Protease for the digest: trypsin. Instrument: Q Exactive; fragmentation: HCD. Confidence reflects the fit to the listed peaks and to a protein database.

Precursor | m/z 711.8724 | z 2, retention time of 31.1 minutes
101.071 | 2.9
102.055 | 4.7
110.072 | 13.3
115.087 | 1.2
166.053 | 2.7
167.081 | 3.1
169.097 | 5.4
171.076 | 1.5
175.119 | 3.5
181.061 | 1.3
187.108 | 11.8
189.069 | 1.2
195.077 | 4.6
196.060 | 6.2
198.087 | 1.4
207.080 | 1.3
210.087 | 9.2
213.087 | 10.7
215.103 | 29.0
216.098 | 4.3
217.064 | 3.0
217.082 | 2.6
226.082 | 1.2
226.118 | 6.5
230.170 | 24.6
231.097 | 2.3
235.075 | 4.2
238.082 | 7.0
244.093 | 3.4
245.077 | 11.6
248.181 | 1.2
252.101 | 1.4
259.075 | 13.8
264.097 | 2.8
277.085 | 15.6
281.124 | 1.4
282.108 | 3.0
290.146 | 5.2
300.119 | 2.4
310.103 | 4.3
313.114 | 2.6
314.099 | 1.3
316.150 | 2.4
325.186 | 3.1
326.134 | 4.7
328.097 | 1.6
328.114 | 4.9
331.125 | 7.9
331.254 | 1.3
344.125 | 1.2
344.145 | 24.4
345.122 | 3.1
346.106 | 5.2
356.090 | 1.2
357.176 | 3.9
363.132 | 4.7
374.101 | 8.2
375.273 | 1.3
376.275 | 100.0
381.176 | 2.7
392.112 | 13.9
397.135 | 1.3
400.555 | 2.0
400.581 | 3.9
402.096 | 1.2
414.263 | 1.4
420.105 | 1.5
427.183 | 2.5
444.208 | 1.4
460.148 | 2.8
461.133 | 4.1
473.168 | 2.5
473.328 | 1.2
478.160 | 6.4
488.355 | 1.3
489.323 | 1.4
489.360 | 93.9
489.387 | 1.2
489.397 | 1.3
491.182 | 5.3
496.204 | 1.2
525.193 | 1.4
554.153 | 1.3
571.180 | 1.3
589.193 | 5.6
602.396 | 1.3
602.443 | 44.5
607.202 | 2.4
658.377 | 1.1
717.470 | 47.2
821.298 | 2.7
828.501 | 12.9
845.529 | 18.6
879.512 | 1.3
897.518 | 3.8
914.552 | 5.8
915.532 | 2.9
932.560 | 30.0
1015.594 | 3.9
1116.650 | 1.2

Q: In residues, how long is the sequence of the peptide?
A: A total of 10 residues.

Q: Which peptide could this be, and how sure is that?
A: {"VDEM[+15.9949]SQDIIK[+229.1629]": "secure, 99%"}

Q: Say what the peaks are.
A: 101.071 is imm. Q, 102.055 is imm. E, 187.108 is a2, 198.087 is internal-SQ-H2O, 207.080 is internal-M[+15.9949]S-CO, 215.103 is b2, 216.098 is internal-SQ, 217.064 is internal-M[+15.9949]S-H2O, 217.082 is internal-DE-CO, 230.170 is whole tag, 235.075 is internal-M[+15.9949]S, 244.093 is internal-QD, 245.077 is internal-DE, 259.075 is internal-EM[+15.9949]-H2O, 277.085 is internal-EM[+15.9949], 313.114 is internal-SQD-H2O, 316.150 is a3, 326.134 is b3-H2O, 331.125 is internal-SQD, 344.145 is b3, 345.122 is internal-M[+15.9949]SQ-H2O, 357.176 is internal-QDI, 363.132 is internal-M[+15.9949]SQ, 374.101 is internal-DEM[+15.9949]-H2O, 376.275 is y1, 392.112 is internal-DEM[+15.9949], 414.263 is y5-H2O++, 427.183 is b4-CH4SO, 444.208 is internal-SQDI, 473.168 is b4-H2O, 478.160 is internal-M[+15.9949]SQD, 489.360 is y2, 491.182 is b4, 602.443 is y3, 717.470 is y4, 821.298 is b7, 828.501 is y5-NH3, 845.529 is y5, 914.552 is y6-H2O, 915.532 is y6-NH3, 932.560 is y6, 1015.594 is y7-CH4SO